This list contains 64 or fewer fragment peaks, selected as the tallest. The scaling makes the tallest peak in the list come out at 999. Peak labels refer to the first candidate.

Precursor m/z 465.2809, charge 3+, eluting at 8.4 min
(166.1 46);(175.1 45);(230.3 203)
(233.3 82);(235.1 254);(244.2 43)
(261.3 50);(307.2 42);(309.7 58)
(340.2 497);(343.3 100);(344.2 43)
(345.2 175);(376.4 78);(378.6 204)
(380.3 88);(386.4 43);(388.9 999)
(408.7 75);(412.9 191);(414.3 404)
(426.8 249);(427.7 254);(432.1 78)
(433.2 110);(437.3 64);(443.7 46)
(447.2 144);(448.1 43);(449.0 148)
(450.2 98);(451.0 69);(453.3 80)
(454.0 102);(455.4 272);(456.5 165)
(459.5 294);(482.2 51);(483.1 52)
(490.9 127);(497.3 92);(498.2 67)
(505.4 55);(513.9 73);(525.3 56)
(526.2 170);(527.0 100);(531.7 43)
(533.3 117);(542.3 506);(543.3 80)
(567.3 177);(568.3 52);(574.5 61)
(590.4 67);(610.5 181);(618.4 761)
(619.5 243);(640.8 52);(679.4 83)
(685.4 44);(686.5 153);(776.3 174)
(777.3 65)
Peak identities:
ion	m/z
y1 +R	175.1
y3 +PA	343.3
y4 +A	414.3
y5 +Q	542.3
y6 +H	679.4
y6^2	340.2
y7 +P	776.3
y7^2	388.9
y8^2 +K(+229.16)	567.3
y9^2 +F	640.8
y9^3	427.7
b2 +LF	261.3
b3 +K(+229.16)	618.4
b5^2 +PH	426.8
b6^2 +Q	490.9
b7^2 +A	526.2
b9^2 +PA	610.5
a3	590.4
parent-18^3	459.5
y5 M+1	543.3
b3 M+1	619.5
y7 M+1	777.3
Possible sequences:
  LFK(+229.16)PHQAPAR	0.99
Modifications: a TMT 6/10/11-plex tag on K3
Calculated monoisotopic mass: 1392.8193 Da
Precursor error: +1.1 ppm
Cleavages seen: 8 of 9
From protein: Eukaryotic translation initiation factor 3 subunit H (Eif3h, Q91WK2)
Residues the ladder does not order: P8-A9

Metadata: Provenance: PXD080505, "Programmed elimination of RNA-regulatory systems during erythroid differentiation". The study's record names Homo sapiens and Mus musculus. Sample details: material: sorted blood reticulocytes; method: TMT multiplexed, SPS-MS3 with FAIMS; fraction: BPRP fraction 12. Enzyme: trypsin. Tandem mass spectra were obtained by CID. Fragments were measured at unit resolution, so match them within 0.5 m/z.